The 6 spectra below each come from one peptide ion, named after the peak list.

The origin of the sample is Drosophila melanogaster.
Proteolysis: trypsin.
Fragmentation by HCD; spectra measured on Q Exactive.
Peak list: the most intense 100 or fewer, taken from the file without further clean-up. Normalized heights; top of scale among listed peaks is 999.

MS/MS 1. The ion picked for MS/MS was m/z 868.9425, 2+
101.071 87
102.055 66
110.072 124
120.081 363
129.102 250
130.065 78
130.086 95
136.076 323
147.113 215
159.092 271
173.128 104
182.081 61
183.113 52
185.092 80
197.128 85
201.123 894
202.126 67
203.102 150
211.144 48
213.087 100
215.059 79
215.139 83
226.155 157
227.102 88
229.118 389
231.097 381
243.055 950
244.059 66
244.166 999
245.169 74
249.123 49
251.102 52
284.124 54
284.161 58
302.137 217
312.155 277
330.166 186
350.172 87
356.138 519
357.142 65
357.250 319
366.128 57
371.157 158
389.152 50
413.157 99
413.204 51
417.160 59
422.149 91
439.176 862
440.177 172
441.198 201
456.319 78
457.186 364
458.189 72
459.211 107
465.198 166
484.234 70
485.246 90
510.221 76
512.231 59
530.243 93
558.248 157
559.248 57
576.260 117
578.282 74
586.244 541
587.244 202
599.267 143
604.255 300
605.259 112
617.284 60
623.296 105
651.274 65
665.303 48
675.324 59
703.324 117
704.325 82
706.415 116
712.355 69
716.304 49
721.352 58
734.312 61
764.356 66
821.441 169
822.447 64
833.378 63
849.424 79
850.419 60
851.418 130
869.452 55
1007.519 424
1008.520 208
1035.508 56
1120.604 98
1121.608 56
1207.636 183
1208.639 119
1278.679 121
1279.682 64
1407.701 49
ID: DITEASIWDSYVLPK (99%)
Formula: C80H121N17O26; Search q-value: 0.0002
Peak identities: 102.055 immonium E; 129.102 y1-H2O; 130.086 y1-NH3; 136.076 immonium Y; 147.113 y1; 159.092 immonium W; 201.123 a2; 202.126 a2 M+1; 226.155 y2-H2O; 229.118 b2; 244.166 y2; 245.169 y2 M+1; 284.124 int TEA-H2O; 302.137 int TEA; 312.155 b3-H2O; 330.166 b3; 350.172 int SYV; 357.250 y3; 366.128 int DSY; 441.198 b4-H2O; 456.319 y4; 459.211 b4; 465.198 int DSYV; 512.231 b5-H2O; 530.243 b5; 599.267 b6-H2O; 706.415 y6; 712.355 b7-H2O; 821.441 y7; 822.447 y7 M+1; 1007.519 y8; 1008.520 y8 M+1; 1120.604 y9; 1121.608 y9 M+1; 1207.636 y10; 1208.639 y10 M+1; 1278.679 y11; 1279.682 y11 M+1

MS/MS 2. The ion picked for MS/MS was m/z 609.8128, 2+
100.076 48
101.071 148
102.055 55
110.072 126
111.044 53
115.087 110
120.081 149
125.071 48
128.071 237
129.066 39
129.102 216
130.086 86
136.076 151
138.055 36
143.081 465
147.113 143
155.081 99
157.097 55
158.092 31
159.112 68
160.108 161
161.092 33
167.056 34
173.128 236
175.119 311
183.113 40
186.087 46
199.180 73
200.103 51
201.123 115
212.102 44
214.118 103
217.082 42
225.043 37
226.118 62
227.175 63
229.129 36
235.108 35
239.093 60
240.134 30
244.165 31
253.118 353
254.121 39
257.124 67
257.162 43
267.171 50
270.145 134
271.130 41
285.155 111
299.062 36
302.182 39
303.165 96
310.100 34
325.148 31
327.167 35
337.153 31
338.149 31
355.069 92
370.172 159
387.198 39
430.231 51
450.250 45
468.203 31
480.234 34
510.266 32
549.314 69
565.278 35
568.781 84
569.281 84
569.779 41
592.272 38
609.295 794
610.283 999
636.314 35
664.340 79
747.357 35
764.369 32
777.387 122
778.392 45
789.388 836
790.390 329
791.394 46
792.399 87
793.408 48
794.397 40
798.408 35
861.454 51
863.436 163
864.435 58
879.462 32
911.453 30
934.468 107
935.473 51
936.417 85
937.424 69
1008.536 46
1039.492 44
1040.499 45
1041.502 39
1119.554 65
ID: VGGAAAQDVFQR (99%)
Formula: C52H83N17O17; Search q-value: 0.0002
Peak identities: 101.071 immonium Q; 120.081 immonium F; 129.102 a2; 157.097 b2; 158.092 y1-NH3; 175.119 y1; 186.087 int GGA; 200.103 int GAA; 214.118 b3; 257.124 int GGAA; 257.162 a4; 285.155 b4; 450.250 y3; 549.314 y4; 664.340 y5; 792.399 y6; 793.408 y6 M+1; 863.436 y7; 864.435 y7 M+1; 934.468 y8; 935.473 y8 M+1; 1119.554 y11

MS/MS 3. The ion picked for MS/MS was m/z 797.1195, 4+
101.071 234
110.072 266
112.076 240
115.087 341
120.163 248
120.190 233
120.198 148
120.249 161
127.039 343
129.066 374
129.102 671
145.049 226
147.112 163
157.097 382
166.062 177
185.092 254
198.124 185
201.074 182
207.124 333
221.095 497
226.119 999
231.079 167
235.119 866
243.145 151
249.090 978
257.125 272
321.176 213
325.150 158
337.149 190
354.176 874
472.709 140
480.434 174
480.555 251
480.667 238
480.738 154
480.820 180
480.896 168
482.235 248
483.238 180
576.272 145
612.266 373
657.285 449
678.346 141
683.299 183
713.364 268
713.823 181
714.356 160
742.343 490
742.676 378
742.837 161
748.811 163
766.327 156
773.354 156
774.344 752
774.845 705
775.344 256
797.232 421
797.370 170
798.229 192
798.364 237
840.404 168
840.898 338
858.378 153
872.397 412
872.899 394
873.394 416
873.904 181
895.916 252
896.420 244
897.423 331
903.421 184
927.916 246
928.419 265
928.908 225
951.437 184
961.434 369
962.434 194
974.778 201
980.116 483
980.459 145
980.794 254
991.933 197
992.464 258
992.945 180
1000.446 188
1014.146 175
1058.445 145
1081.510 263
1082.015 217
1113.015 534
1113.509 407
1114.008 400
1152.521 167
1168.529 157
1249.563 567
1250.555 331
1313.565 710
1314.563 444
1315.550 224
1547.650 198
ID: M[Oxidation]TSGSKPQQPQQQPVPHPSASNSSASGM[Oxidation]SSK (90%)
Formula: C128H209N41O50S2; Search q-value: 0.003
Peak identities: 101.071 immonium Q; 110.072 immonium H; 129.102 y1-H2O; 147.112 y1; 185.092 b2-CH4SO; 221.095 a2; 231.079 b2-H2O; 249.090 b2; 321.176 y3; 354.176 int PQQ; 472.709 b9-NH3²⁺; 482.235 int QQPQ; 612.266 y6; 657.285 y14²⁺; 683.299 y7; 742.343 y22³⁺; 742.676 y22³⁺ M+1; 774.344 y16²⁺; 774.845 y16²⁺ M+1; 775.344 y16²⁺ M+2; 840.404 y18-CH4SO²⁺; 840.898 y18-CH4SO²⁺ M+1; 872.397 y18²⁺; 872.899 y18²⁺ M+1; 873.394 y18²⁺ M+2; 927.916 y19-NH3²⁺; 928.419 y19-NH3²⁺ M+1; 961.434 b9; 962.434 b9 M+1; 991.933 y20-NH3²⁺; 1000.446 y20²⁺; 1058.445 y11; 1113.015 y22²⁺; 1113.509 y22²⁺ M+1; 1114.008 y22²⁺ M+2; 1168.529 b11-H2O; 1249.563 y14-CH4SO; 1313.565 y14; 1314.563 y14 M+1; 1547.650 y16

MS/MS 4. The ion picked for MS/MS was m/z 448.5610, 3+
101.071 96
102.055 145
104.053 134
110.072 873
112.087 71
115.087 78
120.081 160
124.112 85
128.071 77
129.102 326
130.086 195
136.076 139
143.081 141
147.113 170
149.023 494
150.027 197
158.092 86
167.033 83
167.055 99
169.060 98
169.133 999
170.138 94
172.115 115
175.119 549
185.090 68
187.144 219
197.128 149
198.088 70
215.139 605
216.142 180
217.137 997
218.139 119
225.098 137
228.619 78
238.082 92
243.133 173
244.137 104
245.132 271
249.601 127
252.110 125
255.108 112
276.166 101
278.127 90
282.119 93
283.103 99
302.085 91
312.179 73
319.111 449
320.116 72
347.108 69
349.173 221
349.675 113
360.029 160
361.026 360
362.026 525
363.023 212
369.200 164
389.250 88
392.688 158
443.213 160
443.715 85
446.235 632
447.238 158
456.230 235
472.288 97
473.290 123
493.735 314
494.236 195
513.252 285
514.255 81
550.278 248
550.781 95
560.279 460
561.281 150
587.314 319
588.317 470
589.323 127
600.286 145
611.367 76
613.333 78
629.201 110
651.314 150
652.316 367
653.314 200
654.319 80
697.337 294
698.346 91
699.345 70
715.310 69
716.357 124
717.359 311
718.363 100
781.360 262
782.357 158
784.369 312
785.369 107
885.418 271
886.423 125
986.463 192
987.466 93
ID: IMLTTSHNPSSR (99%)
Formula: C55H94N18O19S; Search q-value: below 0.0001
Peak identities: 104.053 immonium M; 110.072 immonium H; 112.087 immonium R-NH3; 158.092 y1-NH3; 175.119 y1; 217.137 a2; 218.139 a2 M+1; 245.132 b2; 349.173 y6²⁺; 349.675 y6²⁺ M+1; 392.688 y7²⁺; 443.213 y8²⁺; 443.715 y8²⁺ M+1; 446.235 y4; 447.238 y4 M+1; 493.735 y9²⁺; 494.236 y9²⁺ M+1; 550.278 y10²⁺; 550.781 y10²⁺ M+1; 560.279 y5; 561.281 y5 M+1; 697.337 y6; 698.346 y6 M+1; 699.345 y6 M+2; 784.369 y7; 785.369 y7 M+1; 885.418 y8; 886.423 y8 M+1; 986.463 y9; 987.466 y9 M+1

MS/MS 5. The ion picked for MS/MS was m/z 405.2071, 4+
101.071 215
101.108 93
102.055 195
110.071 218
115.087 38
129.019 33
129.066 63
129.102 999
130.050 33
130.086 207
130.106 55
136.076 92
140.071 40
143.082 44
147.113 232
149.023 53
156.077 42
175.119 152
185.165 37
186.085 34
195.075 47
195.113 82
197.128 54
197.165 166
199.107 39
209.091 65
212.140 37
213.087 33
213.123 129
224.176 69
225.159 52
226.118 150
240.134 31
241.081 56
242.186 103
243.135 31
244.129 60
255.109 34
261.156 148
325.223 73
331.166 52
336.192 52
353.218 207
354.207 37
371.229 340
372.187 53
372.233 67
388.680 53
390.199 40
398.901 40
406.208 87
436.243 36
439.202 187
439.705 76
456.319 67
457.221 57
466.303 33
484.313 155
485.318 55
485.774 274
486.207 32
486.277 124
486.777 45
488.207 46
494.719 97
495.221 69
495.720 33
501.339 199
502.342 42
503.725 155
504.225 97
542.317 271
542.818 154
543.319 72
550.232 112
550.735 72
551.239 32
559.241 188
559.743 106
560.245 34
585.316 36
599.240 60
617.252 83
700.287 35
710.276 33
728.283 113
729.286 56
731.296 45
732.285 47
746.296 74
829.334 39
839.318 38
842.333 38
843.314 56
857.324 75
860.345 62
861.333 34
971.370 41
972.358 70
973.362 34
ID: KLELQETDRDENK (99%)
Formula: C66H112N20O27; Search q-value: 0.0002
Peak identities: 101.071 immonium Q; 101.108 a1; 102.055 immonium E; 129.102 y1-H2O; 130.086 y1-NH3; 130.106 y1-H2O M+1; 147.113 y1; 224.176 b2-H2O; 225.159 b2-NH3; 242.186 b2; 244.129 y2-NH3; 261.156 y2; 331.166 y5²⁺; 353.218 b3-H2O; 371.229 b3; 372.187 y3-H2O; 372.233 b3 M+1; 388.680 y6²⁺; 390.199 y3; 439.202 y7²⁺; 439.705 y7²⁺ M+1; 456.319 a4; 466.303 b4-H2O; 484.313 b4; 485.318 b4 M+1; 488.207 int TDRD; 494.719 y8-H2O²⁺; 495.221 y8-H2O²⁺ M+1; 495.720 y8-H2O²⁺ M+2; 503.725 y8²⁺; 504.225 y8²⁺ M+1; 559.241 y9-NH3²⁺; 559.743 y9-NH3²⁺ M+1; 560.245 y9-NH3²⁺ M+2

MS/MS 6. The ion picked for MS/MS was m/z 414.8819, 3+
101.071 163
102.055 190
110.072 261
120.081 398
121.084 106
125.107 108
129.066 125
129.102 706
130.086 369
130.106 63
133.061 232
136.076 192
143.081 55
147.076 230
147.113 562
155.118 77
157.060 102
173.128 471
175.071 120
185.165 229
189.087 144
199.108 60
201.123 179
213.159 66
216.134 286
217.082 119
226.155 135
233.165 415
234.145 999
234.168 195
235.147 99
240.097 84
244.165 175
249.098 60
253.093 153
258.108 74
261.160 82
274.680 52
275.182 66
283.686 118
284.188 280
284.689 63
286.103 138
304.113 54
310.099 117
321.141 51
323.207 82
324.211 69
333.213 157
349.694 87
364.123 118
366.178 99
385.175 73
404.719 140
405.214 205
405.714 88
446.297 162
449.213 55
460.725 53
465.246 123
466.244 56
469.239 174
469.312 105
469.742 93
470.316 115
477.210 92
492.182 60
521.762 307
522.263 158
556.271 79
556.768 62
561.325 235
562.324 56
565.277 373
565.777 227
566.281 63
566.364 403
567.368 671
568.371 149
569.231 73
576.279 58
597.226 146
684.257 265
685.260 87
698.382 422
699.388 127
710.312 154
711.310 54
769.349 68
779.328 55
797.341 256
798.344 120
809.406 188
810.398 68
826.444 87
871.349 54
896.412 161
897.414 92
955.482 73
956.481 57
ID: LSSEQHDLVSK (99%)
Formula: C52H87N15O20; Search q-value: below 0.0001
Peak identities: 101.071 immonium Q; 102.055 immonium E; 110.072 immonium H; 129.102 y1-H2O; 130.086 y1-NH3; 130.106 y1-H2O M+1; 147.076 int SS-CO; 147.113 y1; 157.060 int SS-H2O; 173.128 a2; 175.071 int SS; 185.165 int LV-CO; 189.087 int SE-CO; 201.123 b2; 213.159 int LV; 216.134 y2-H2O; 217.082 int SE; 234.145 y2; 235.147 y2 M+1; 240.097 int EQ-H2O; 253.093 int HD; 258.108 int EQ; 286.103 int SSE-H2O; 304.113 int SSE; 333.213 y3; 349.694 y6²⁺; 366.178 int HDL; 404.719 y7-H2O²⁺; 405.214 y7-NH3²⁺; 405.714 y7-NH3²⁺ M+1; 446.297 y4; 465.246 int HDLV; 469.239 y8-H2O²⁺; 469.742 y8-H2O²⁺ M+1; 521.762 y9²⁺; 522.263 y9²⁺ M+1; 556.271 y10-H2O²⁺; 556.768 y10-H2O²⁺ M+1; 561.325 y5; 562.324 y5 M+1; 565.277 y10²⁺; 565.777 y10²⁺ M+1; 566.281 y10²⁺ M+2; 698.382 y6; 699.388 y6 M+1; 769.349 a7; 779.328 b7-H2O; 797.341 b7; 798.344 b7 M+1; 826.444 y7; 955.482 y8; 956.481 y8 M+1